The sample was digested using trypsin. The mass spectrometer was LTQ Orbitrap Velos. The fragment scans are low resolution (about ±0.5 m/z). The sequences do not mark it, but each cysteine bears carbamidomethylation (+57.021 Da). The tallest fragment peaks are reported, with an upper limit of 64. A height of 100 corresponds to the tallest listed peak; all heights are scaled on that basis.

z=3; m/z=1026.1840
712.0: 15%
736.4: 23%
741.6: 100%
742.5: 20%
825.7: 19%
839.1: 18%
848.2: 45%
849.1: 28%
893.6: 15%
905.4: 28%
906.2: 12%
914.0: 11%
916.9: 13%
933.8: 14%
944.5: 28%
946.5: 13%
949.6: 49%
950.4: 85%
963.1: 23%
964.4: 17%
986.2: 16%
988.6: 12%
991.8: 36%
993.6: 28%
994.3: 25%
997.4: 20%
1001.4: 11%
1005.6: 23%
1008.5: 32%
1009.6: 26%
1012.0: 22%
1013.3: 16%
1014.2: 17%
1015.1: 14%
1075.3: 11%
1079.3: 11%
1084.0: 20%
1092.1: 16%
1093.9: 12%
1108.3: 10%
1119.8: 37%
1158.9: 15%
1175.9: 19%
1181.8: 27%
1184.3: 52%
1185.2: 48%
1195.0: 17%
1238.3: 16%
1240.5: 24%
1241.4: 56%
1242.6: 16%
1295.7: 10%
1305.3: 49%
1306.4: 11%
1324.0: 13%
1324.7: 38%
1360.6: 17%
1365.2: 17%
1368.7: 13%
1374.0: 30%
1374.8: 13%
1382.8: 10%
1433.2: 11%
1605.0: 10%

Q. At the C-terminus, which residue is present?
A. The residue is lysine (K).

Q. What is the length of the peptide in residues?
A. 29 amino acid residues.

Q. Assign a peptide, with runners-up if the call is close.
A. VLQQKLEAIEDDSARETESSSASAVTPSK - 0.99

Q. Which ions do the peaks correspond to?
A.
m/z 848.2: y17(2+)
m/z 893.6: b8-NH3
m/z 905.4: y18(2+)
m/z 963.1: y19(2+)
m/z 1005.6: b9-H2O
m/z 1084.0: y21(2+)
m/z 1119.8: y22(2+)
m/z 1184.3: y23(2+)
m/z 1195.0: b22(2+)
m/z 1238.3: b23(2+)
m/z 1240.5: y24(2+)
m/z 1368.7: y26(2+)
m/z 1374.0: b26(2+)
m/z 1382.8: b12
m/z 1433.2: y27(2+)

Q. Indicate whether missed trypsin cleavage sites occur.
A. Missed after K5 and R15; count 2.

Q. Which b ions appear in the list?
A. b12, b22, b23 and b26.

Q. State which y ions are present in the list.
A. y17, y18, y19, y21, y22, y23, y24, y26 and y27.

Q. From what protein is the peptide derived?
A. Ubiquitin carboxyl-terminal hydrolase (Usp14, Q5U2N2), residues 210 to 238.